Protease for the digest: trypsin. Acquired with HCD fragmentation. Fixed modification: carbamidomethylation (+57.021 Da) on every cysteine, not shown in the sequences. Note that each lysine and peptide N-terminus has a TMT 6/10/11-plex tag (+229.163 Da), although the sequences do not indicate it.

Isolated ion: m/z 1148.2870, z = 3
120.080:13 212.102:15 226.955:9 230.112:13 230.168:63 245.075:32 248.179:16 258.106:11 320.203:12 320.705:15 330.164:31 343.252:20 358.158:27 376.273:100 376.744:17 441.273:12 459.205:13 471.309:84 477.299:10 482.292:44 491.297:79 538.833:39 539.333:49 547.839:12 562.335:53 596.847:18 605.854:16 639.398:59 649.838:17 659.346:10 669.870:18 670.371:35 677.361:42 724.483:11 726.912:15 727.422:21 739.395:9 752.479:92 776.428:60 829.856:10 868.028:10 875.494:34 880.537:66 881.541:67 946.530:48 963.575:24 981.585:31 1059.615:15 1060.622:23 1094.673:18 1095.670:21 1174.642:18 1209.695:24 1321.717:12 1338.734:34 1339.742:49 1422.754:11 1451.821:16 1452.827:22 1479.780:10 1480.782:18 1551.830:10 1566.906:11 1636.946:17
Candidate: LQPALQTLDELLAAGEAGTFDIAVVDADK, firm, 99%
Modified residues: only the fixed ones; Formula: C148[13C]8H254N34[15N]2O50; Calculated mass: 3441.8649 Da; Precursor error: -7.5 ppm; Matched intensity: 74%; Backbone bonds with an ion: 22 of 28; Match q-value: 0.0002; Neutral mass: 3441.839 Da; Order not fixed by the main ion series: P3-A4, L12-A17
Annotation: 376.273 y1, 491.297 y2, 562.335 y3, 677.361 y4, 776.428 y5, 875.494 y6, 946.530 y7, 1059.615 y8, 1174.642 y9, 1321.717 y10, 1422.754 y11, 1479.780 y12, 343.252 b1, 471.309 b2, 639.398 b4, 752.479 b5, 880.537 b6, 981.585 b7, 1094.673 b8, 1209.695 b9, 1338.734 b10, 1451.821 b11, 659.346 y4-H2O, 963.575 b7-H2O, 724.483 a5, 212.102 int(QT-H2O), 230.112 int(QT), 245.075 int(DE), 258.106 int(AGE), 330.164 int(TLD), 358.158 int(LDE), 459.205 int(TLDE), 120.080 imm. F, 230.168 intact tag, 881.541 b6 M+1, 1095.670 b8 M+1, 1339.742 b10 M+1, 1452.827 b11 M+1, 1480.782 y12 M+1